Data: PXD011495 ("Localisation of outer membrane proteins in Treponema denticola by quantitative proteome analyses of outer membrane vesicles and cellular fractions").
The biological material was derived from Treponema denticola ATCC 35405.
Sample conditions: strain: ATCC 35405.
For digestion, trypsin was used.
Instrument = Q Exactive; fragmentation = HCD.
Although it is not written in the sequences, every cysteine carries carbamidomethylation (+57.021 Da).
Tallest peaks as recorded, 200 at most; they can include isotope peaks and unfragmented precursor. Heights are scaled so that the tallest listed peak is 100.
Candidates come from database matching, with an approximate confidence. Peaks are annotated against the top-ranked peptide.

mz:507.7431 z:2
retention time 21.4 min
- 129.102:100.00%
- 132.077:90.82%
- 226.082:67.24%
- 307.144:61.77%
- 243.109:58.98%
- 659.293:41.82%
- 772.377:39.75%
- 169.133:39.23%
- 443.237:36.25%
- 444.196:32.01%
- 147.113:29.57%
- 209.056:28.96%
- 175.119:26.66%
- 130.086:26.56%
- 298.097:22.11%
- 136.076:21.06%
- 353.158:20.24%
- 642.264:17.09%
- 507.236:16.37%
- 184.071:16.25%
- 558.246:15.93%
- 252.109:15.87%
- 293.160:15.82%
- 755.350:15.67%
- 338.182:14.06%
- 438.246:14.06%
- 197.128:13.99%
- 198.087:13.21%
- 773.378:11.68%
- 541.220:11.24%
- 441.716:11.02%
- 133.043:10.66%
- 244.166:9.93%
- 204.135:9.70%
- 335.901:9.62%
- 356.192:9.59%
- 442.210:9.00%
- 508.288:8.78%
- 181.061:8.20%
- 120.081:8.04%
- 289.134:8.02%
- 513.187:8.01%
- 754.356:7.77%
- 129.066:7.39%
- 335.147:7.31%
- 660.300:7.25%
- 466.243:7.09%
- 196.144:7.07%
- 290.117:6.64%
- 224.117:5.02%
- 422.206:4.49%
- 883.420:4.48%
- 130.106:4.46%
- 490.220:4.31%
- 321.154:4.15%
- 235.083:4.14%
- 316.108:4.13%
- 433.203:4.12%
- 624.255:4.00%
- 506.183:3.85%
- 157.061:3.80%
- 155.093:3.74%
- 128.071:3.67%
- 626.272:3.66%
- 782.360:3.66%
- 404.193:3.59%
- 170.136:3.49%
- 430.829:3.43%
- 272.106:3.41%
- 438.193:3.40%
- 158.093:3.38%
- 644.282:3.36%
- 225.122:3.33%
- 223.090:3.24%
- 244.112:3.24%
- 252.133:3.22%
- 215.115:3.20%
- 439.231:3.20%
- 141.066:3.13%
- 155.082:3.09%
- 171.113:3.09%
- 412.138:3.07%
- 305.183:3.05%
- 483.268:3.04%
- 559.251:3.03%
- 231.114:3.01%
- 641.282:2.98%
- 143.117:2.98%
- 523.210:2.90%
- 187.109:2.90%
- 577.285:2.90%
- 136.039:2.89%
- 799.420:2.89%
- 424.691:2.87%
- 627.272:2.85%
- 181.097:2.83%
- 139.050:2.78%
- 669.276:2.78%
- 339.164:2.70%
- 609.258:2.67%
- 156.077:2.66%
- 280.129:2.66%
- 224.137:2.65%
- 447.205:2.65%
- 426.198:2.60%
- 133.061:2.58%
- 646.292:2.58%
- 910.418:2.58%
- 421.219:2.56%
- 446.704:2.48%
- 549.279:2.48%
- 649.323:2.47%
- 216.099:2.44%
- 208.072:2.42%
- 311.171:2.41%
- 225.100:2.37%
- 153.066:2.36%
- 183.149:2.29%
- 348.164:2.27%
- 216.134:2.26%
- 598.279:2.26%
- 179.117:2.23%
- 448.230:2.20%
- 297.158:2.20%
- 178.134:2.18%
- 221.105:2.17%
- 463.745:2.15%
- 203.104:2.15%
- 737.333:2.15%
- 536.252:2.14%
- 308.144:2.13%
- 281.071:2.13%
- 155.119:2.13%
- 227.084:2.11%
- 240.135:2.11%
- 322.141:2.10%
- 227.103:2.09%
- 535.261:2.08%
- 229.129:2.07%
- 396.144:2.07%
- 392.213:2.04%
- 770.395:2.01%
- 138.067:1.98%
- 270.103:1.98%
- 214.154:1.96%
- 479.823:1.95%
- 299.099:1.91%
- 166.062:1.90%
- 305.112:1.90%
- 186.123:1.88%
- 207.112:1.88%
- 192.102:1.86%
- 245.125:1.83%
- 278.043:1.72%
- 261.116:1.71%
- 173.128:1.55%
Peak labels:
129.10	y1-H2O+
226.08	b2-NH3+
307.14	y2+
243.11	b2+
659.29	y5+
772.38	y6+
147.11	y1+
130.09	y1-NH3+
298.10	internal-HC
353.16	internal-TNH
642.26	y5-NH3+
558.25	y4+
252.11	internal-NH
755.35	y6-NH3+
338.18	b3-H2O+
198.09	internal-TN-H2O
773.38	y6+ iso1
541.22	y4-NH3+
441.72	y7-H2O++
133.04	C(cam) immonium
356.19	b3+
442.21	y7-NH3++
289.13	y2-H2O+
513.19	internal-TNHC
335.15	internal-TNH-H2O
660.30	y5+ iso1
466.24	internal-LTNH
290.12	y2-NH3+
224.12	internal-NH-CO
130.11	y1-H2O+ iso1
244.11	b2+ iso1
215.12	a2+
439.23	b4-H2O+
412.14	internal-NHC
559.25	y4+ iso1
641.28	y5-H2O+
339.16	b3-NH3+
216.10	internal-TN
225.10	b2-H2O+
308.14	y2+ iso1
227.08	b2-NH3+ iso1
270.10	internal-HC-CO
299.10	internal-HC iso1
Shortlist:
1) NQLTNHCK [almost certain]
Modified residues: only the fixed ones
Elemental formula: C40H67N15O14S
Calculated monoisotopic mass: 1013.4713 Da
Intensity explained: 51%
Backbone bonds with an ion: 5 of 7
Species: Treponema denticola
Peptide ends: one end was not made by the enzyme